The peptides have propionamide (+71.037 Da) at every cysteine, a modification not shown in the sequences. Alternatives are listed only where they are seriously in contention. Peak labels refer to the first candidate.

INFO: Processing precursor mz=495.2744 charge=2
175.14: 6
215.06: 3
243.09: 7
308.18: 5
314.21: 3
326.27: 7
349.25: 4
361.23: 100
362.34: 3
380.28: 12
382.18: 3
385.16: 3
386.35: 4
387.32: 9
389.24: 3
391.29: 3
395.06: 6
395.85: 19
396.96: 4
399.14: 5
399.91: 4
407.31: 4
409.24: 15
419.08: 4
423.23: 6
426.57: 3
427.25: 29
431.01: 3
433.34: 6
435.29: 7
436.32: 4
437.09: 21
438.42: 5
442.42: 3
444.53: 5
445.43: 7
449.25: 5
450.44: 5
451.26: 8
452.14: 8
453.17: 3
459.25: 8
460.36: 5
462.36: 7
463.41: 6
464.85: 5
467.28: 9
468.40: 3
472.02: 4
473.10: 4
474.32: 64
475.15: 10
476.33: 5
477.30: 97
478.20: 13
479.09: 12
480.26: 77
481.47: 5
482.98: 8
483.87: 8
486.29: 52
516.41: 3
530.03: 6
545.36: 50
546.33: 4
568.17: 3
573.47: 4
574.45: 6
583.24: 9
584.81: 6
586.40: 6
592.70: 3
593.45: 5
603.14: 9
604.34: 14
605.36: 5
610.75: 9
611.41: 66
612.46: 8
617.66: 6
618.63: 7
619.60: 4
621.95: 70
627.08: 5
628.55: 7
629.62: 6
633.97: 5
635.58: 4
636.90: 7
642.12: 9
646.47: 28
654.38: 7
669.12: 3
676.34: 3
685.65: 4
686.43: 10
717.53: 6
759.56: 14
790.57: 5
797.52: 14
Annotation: 175.14 [y1]; 361.23 [y2]; 474.32 [y3]; 545.36 [y4]; 646.47 [y5]; 759.56 [y6]; 380.28 [y6^2]; 326.27 [b3-H2O]; 427.25 [b4-H2O]; 611.41 [b6-H2O]; 797.52 [b7-H2O]; 486.29 [p-H2O^2]; 362.34 [y2+i]; 475.15 [y3+i]; 546.33 [y4+i]; 612.46 [b6-H2O+i]
Peptide call: ETLTAIWR
Posterior probability: 99%
Modified residues: none | Elemental formula: C45H72N12O13 | Calculated monoisotopic mass: 988.5342 Da | Mass error: +0.1 ppm | Intensity explained: 39% | Precursor neutral mass: 988.534 Da

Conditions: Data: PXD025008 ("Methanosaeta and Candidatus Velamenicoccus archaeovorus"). The sample: run type: fraction series; organism: Methanosaeta and Candidatus Velamenicoccus archaeovorus (enrichment culture); material: cells; medium: methanogenic medium with limonene as carbon source; fraction: gel slice 02. The peptides come from proteins digested with trypsin. Fragmentation was carried out by CID, with LTQ Orbitrap Velos as the instrument. MS2 resolution: low (0.5 m/z tolerance).